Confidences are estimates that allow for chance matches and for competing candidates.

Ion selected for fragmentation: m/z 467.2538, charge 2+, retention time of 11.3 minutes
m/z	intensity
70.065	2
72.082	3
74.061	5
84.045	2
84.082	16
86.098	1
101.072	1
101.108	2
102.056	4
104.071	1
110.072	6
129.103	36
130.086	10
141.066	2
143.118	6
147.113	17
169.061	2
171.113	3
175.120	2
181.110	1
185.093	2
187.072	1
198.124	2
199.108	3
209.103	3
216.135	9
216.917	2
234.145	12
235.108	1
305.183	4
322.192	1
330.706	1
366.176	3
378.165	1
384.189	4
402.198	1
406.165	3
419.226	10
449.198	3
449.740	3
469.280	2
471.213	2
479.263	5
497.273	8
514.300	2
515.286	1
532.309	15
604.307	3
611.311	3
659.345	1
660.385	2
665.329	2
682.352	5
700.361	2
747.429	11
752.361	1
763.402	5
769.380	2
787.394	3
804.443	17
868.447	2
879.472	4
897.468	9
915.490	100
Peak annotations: 84.05 -> immonium E-H2O, 84.08 -> immonium K-NH3, 86.10 -> immonium L/I, 101.11 -> immonium K, 102.06 -> a(1), 129.10 -> y(1)-H2O, 130.09 -> y(1)-NH3, 147.11 -> y(1), 169.06 -> b(2)-H2O, 187.07 -> b(2), 216.14 -> y(2)-H2O, 234.15 -> y(2), 305.18 -> y(3), 322.19 -> y(6)-NH3++, 330.71 -> y(6)++, 384.19 -> b(4)-H2O, 402.20 -> b(4), 419.23 -> y(4), 497.27 -> b(5)-H2O, 514.30 -> y(5)-H2O, 515.29 -> b(5), 532.31 -> y(5), 611.31 -> b(6)-H2O, 682.35 -> b(7)-H2O, 700.36 -> b(7), 769.38 -> b(8)-H2O, 787.39 -> b(8)
Peptide call: EGSKINASK
P(correct): 99%
PTMs: none
Molecular formula: C38H68N12O15
Mass error: +0.4 ppm
Share of listed intensity explained: 44%
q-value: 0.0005
Species: Homo sapiens
Observed mass: 932.493 Da
Residues whose order the peaks leave open: E1-G2

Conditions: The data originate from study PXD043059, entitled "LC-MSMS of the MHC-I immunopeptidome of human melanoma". Species sampled: Homo sapiens. No protease was added before measurement. Which instrument? orbitrap.